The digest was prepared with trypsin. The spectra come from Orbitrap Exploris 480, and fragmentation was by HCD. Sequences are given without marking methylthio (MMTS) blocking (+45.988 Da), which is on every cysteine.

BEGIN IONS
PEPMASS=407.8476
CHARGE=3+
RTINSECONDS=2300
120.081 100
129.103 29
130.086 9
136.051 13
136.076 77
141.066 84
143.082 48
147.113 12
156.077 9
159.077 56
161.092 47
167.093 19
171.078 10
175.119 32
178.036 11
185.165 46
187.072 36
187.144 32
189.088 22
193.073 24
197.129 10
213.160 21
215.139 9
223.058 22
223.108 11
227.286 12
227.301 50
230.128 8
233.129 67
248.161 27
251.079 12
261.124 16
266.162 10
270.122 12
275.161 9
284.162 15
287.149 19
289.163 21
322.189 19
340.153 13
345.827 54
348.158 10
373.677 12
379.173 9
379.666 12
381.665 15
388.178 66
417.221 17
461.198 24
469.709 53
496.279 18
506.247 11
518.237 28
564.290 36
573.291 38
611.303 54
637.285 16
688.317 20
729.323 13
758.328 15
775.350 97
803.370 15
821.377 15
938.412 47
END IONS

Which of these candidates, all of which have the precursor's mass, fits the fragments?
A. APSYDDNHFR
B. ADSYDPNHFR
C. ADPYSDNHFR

Answer: C
Matched fragment ions of the b and y series: 6 for A, 7 for B and 12 for C.

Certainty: confident, 99%
Assignments:
mz,ion
120.081,Imm-F
136.076,Imm-Y
159.077,a2+
175.119,y1+
187.072,b2+
230.128,y3++
233.129,PY-CO internal
261.124,PY internal
287.149,y4++
322.189,y2+
345.827,y8+++
348.158,PYS internal
379.173,y6-H2O++
379.666,y6-NH3++
388.178,y6++
461.198,y7-NH3++
469.709,y7++
518.237,y8++
573.291,y4+
688.317,y5+
758.328,y6-NH3+
775.350,y6+
938.412,y7+